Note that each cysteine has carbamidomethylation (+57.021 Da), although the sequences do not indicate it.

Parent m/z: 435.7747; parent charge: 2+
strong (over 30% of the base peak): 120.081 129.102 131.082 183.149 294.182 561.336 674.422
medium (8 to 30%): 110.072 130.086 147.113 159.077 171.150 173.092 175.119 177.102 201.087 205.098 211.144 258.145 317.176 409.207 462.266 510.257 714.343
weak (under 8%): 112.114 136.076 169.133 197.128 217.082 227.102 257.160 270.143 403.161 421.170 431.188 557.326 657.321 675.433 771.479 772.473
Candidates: {"VPIVSTVR": 0.99}
Mods: none
Chemical formula: C39H71N11O11
Theoretical neutral mass: 869.5335 Da
Share of listed intensity explained: 25%
Cleavages seen: 5 of 7
Residues the ladder does not order: S5-V7
Fragment annotation: 175.12: y1 | 462.27: y4 | 561.34: y5 | 674.42: y6 | 771.48: y7 | 197.13: b2 | 257.16: y2-NH3 | 169.13: a2
Likely co-fragmented peptide: SAGFTDFK, charge 2, m/z 436.71; its peaks: 147.11: y1 | 159.08: b2 | 294.18: y2 | 409.21: y3 | 510.26: y4 | 657.32: y5 | 714.34: y6

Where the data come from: Protease used: trypsin. The instrument was Q Exactive.